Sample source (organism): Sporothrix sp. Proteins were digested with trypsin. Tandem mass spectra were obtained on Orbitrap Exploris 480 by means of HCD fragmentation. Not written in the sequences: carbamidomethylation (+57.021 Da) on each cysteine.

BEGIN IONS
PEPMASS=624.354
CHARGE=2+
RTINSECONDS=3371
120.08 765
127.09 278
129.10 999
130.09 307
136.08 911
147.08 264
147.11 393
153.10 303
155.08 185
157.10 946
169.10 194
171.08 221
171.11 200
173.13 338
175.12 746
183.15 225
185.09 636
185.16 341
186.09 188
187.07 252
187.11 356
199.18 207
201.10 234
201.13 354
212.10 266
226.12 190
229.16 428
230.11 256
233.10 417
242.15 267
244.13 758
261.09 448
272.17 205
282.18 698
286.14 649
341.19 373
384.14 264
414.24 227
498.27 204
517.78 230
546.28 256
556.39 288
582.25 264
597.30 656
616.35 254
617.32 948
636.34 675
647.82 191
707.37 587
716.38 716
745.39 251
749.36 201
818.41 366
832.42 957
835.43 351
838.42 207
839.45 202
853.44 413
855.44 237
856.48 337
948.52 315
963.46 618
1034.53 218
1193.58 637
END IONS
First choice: VSILQAPTQYK - 99%
Cleavages seen: 6 of 10
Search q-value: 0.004
Source protein: Ribosomal 40S subunit protein S18B (RPS18, A0ABP0BFE0)
Position in protein: 70-80
Neutral mass: 1246.693 Da
Peptide ends: one end was not made by the enzyme
Order taken from the database: V1-S2, P7-Y10
Matched peaks:
m/z 129.10: y1-H2O
m/z 130.09: y1-NH3
m/z 136.08: Imm-Y
m/z 147.11: y1
m/z 169.10: b2-H2O
m/z 187.11: b2
m/z 282.18: b3-H2O
m/z 636.34: y5
m/z 707.37: y6
m/z 818.41: y7-NH3
m/z 835.43: y7
m/z 948.52: y8